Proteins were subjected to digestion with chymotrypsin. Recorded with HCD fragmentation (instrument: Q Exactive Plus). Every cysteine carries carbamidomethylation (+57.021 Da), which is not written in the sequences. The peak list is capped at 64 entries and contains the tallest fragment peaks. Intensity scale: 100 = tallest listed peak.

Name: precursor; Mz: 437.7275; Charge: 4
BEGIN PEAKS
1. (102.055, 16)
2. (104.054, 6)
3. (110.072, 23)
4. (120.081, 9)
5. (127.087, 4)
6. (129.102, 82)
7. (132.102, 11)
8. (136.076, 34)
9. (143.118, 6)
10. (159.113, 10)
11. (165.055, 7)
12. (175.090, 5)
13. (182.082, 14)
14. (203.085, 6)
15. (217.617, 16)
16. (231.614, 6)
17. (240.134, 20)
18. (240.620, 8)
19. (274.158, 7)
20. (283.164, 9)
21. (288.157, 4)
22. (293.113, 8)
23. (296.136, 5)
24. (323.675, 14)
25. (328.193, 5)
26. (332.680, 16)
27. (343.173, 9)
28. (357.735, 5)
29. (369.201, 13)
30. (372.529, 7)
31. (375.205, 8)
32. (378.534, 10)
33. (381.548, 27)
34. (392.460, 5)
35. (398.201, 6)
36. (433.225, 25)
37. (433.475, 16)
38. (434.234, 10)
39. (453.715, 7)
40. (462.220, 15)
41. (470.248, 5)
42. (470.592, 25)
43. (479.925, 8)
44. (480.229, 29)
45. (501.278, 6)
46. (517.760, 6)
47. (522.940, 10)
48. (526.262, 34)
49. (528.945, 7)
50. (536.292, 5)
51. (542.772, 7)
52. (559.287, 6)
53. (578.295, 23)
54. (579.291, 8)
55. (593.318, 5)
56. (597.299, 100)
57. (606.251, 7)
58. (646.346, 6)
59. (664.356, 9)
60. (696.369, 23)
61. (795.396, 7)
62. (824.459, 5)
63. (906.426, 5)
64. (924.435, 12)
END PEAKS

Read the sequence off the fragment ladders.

In neutral form, the 4+ precursor at m/z 437.7275 has a mass of 1746.881 Da.

From the C-terminus, the y series, with water plus one proton (19.018) as its origin:
y1 182.082: +163.064 = Y
y(n) 526.262: +344.180 = a gap (residues unknown)
y(n) 597.299: +71.037 = A
y(n) 696.369: +99.070 = V
y(n) 824.459: +128.090 = K
Taking the last y ion from MH+ leaves 923.43 = a gap (residues unknown)

The b series goes from the N-terminus, and its starting value is a proton (1.007):
b(n) 343.173: +342.166 = tentatively R + W, order unknown
b(n) 480.229: +137.056 = H
b(n) 593.318: +113.089 = L/I
b(n) 664.356: +71.038 = A
b(n) 795.396: +131.040 = M
b(n) 924.435: +129.039 = E

Result: [342.166]HLAMEKVA[344.180]Y, incomplete where a mass is shown. Mass does not tell L from I, so L stands for either.

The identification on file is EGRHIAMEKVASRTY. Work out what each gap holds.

Gap 342.166 -> EGR (342.165)
Gap 344.180 -> SRT (344.181)
Peptide mass: 1746.884 Da (calculated).

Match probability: 99%
Annotation: 182.082 is y1; 526.262 is y4; 597.299 is y5; 696.369 is y6; 824.459 is y7; 542.772 is y9^2; 578.295 is y10^2; 343.173 is b3; 480.229 is b4; 240.620 is b4^2; 593.318 is b5; 664.356 is b6; 332.680 is b6^2; 795.396 is b7; 398.201 is b7^2; 924.435 is b8; 522.940 is b14^3; 579.291 is y5-18; 462.220 is b4-18; 231.614 is b4-18^2; 288.157 is b5-18^2; 646.346 is b6-18; 323.675 is b6-18^2; 906.426 is b8-18; 453.715 is b8-18^2; 517.760 is b9-18^2; 102.055 is a1; 433.225 is precursor-18^4; 433.475 is precursor-17^4; 175.090 is int AM-28; 203.085 is int AM; 104.054 is M immonium; 110.072 is H immonium; 136.076 is Y immonium